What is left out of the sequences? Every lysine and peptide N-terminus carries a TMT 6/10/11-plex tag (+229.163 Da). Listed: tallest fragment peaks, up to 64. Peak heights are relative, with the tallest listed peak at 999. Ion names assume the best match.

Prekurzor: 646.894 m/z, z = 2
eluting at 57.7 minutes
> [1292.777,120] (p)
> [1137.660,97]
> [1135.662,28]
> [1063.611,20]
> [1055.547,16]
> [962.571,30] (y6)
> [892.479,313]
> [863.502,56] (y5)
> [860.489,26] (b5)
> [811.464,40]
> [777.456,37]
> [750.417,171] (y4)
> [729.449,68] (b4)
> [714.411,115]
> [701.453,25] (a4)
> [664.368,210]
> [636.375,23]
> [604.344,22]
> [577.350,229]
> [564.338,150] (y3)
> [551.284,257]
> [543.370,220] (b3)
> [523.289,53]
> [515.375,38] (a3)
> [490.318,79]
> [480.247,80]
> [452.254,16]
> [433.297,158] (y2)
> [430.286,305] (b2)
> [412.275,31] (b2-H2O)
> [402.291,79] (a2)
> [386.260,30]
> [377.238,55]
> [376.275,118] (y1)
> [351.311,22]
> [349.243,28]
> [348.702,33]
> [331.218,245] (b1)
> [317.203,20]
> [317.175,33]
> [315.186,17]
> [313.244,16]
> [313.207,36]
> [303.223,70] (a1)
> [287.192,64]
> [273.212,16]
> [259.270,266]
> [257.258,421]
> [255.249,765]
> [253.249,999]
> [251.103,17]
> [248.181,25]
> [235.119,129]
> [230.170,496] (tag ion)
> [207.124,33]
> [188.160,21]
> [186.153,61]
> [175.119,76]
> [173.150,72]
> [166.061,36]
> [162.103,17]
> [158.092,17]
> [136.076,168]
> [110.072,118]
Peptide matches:
* TVIWMGK	0.99
Modified residues: only the fixed ones; Formula: C55[13C]8H103N11[15N]2O13S; Theoretical neutral mass: 1291.7728 Da; Share of listed intensity explained: 31%; Backbone bonds with an ion: 6 of 6; Measured neutral mass: 1291.773 Da; Residues the ladder does not order: none

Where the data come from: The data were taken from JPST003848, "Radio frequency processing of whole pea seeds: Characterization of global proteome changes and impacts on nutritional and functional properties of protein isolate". Organism: Lathyrus oleraceus subsp. oleraceus. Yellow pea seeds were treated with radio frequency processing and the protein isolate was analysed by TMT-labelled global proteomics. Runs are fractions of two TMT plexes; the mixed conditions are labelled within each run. Recorded for this sample: material: seed protein isolate. Proteolytic enzyme: trypsin. Instrument of acquisition: Q Exactive.